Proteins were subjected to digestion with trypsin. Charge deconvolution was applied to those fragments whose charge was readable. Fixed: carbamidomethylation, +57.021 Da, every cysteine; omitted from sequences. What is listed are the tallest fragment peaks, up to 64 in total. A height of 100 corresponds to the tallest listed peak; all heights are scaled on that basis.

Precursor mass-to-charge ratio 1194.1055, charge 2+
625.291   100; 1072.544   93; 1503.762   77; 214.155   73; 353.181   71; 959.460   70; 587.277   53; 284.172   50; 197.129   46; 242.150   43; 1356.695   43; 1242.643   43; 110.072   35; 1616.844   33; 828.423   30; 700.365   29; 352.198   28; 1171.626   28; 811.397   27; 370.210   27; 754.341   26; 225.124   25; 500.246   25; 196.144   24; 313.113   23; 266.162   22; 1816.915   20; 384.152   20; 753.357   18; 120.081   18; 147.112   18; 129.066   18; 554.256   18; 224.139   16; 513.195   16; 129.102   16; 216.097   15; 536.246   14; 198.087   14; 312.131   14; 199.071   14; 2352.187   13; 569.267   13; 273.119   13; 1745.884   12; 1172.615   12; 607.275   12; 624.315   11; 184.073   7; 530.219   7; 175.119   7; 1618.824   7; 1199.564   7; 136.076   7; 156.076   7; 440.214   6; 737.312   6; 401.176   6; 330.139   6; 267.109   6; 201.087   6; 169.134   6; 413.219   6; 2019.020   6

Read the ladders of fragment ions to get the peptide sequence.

The precursor has m/z 1194.1055 and charge 2+, which gives a neutral mass of 2386.196 Da.

Start at 19.018 (water plus a proton) and follow the y series from the C-terminus:
y1 147.112: +128.094 = K
y2 284.172: +137.060 = H
y3 413.219: +129.047 = E
y4 500.246: +87.027 = S
y5 587.277: +87.031 = S
y6 700.365: +113.088 = L/I
y7 828.423: +128.058 = Q
y8 959.460: +131.037 = M
y9 1072.544: +113.084 = L/I
y10 1171.626: +99.082 = V
y12 1356.695: +185.069 = tentatively A + N, or G + Q, order unknown
y13 1503.762: +147.067 = F
y14 1616.844: +113.082 = L/I
y15 1745.884: +129.040 = E
y16 1816.915: +71.031 = A
Beyond the last y ion, up to the whole peptide (MH+): 570.29 = an open gap

b-ion ladder, read starting at the N-terminus, from a single proton (1.007):
b2 242.150: +241.143 = tentatively L/I + Q, order unknown
b3 370.210: +128.060 = Q

The complement of y 1816.915 lies 201.09 from b 370.210: tentatively N + S, order unknown

Result: [241.143 Da]Q[201.09 Da]AELF[185.069 Da]VLMQLSSEHK, incomplete where a mass is shown. Read L as L or I.

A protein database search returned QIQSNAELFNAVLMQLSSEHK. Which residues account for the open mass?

241.143 = QI (calculated 241.143)
201.09 = SN (calculated 201.075)
185.069 = NA (calculated 185.080)
The whole peptide comes to 2386.195 Da, against 2386.196 measured.

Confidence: secure, 99%
Annotation:
immonium H: 110.07
immonium F: 120.08
y1-H2O: 129.10
y1: 147.11
int. QS-H2O: 198.09
int. AE: 201.09
a2: 214.16
int. QS: 216.10
b2-H2O: 224.14
b2-NH3: 225.12
b2: 242.15
y2-H2O: 266.16
int. EH: 267.11
int. SNA: 273.12
y2: 284.17
int. QSN-H2O: 312.13
int. QSN: 330.14
b3-H2O: 352.20
b3-NH3: 353.18
b3: 370.21
int. QSNA: 401.18
y3: 413.22
b4-NH3: 440.21
y4: 500.25
b5-NH3: 554.26
y5-H2O: 569.27
y5: 587.28
b6-H2O: 624.32
b6-NH3: 625.29
y6: 700.37
b7-H2O: 753.36
b7-NH3: 754.34
y7-NH3: 811.40
y7: 828.42
y8: 959.46
y9: 1072.54
y10: 1171.63
b11-NH3: 1199.56
y11: 1242.64
y12: 1356.70
y13: 1503.76
y14: 1616.84
y15: 1745.88
y16: 1816.92